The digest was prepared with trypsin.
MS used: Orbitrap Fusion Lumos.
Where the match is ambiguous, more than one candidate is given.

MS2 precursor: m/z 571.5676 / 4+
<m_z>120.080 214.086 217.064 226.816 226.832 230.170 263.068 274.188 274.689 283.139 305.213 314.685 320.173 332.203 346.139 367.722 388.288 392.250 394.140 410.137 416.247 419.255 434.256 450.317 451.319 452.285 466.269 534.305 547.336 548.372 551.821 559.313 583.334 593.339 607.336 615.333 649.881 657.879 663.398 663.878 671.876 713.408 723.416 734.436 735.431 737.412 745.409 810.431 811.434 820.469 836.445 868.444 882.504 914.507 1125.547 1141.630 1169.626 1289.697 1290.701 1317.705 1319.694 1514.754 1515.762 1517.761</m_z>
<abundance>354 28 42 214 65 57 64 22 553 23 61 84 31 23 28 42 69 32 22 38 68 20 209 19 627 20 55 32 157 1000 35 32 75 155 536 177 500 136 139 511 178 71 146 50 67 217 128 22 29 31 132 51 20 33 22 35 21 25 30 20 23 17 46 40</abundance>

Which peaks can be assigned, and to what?
548.372 (y2) | 451.319 (y1) | 274.689 (y2 2+) | 607.336 (b8 2+) | 663.878 (b9 2+) | 120.080 (imm. F) | 737.412 (b10 2+) | 434.256 (b1) | 547.336 (b2) | 663.398 (y3) | 263.068 (internal M[+15.9949]D) | 305.213 (whole tag) | 466.269 (b5 2+) | 868.444 (b12 2+) | 410.137 (internal FM[+15.9949]D) | 914.507 (b5-NH3) | 534.305 (b7-H2O 2+) | 811.434 (y11-H2O 2+) | 283.139 (internal PGQ) | 332.203 (y3 2+) | 810.431 (y4)

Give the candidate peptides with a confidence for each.
[+304.2071]-EIPMRPGQLFM[+15.9949]DPK[+304.2071]
ID confidence: 99%
Competing matches: n/a

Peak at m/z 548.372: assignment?
m/z 548.372 is labelled y2, which refers to the last 2 residues (PK), charge 1+.

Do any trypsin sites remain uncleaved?
Missed sites: 0.

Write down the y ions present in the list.
y1, y2, y3 and y4.